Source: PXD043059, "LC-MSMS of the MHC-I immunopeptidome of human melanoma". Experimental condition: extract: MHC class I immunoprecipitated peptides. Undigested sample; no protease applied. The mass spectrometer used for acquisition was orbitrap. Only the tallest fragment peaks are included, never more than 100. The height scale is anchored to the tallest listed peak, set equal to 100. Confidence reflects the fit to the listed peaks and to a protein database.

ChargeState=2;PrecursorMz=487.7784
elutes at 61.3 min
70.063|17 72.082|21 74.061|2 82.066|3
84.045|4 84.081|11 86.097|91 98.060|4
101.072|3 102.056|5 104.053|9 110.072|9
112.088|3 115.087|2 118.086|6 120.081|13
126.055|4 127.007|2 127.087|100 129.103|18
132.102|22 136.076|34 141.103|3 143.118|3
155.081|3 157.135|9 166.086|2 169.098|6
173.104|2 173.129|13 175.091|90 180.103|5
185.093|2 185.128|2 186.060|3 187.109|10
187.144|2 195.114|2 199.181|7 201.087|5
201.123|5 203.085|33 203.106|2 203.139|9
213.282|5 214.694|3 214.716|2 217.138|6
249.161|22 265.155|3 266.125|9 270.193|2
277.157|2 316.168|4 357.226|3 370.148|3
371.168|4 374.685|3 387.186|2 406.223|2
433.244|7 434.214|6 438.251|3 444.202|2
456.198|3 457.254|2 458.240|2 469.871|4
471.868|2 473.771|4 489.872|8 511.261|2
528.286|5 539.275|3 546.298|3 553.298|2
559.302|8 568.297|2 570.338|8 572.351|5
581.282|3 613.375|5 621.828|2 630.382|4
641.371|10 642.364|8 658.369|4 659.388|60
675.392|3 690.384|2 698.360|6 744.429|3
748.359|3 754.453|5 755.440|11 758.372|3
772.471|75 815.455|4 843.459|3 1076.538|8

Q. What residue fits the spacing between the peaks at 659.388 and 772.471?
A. Between the peaks lies a gap of 113.083, matching leucine or isoleucine (L/I), for which the residue mass is 113.084.

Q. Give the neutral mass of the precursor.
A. The expression (m/z − 1.00728) × 2 evaluates to 973.542 Da.

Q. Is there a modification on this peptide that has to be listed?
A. None to report.

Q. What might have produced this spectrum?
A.
#1 AMLSRVNAL: confident

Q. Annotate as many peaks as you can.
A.
86.097: imm(L/I)
175.091: a2
772.471: y7
659.388: y6
203.085: b2
132.102: y1
72.082: imm(V)
173.129: int LS-CO
755.440: y7-NH3
641.371: y6-H2O
104.053: imm(M)
203.139: y2
642.364: y6-NH3
559.302: b5
201.123: int LS
572.351: y5
754.453: y7-H2O
658.369: b6
815.455: a8
316.168: b3
843.459: b8
357.226: int LSR
112.088: imm(R-NH3)
457.254: int SRVN
185.128: y2-H2O

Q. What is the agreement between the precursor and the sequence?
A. The error is +4.5 ppm, given a calculated m/z of 487.7762.

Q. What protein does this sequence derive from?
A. ATP-dependent RNA helicase DDX25 (DDX25, Q9UHL0), residues 156 to 164.

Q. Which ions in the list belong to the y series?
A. y1, y2, y5, y6 and y7.

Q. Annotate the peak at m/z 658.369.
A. The peak at m/z 658.369 is b6: the first 6 residues (AMLSRV), charge 1+.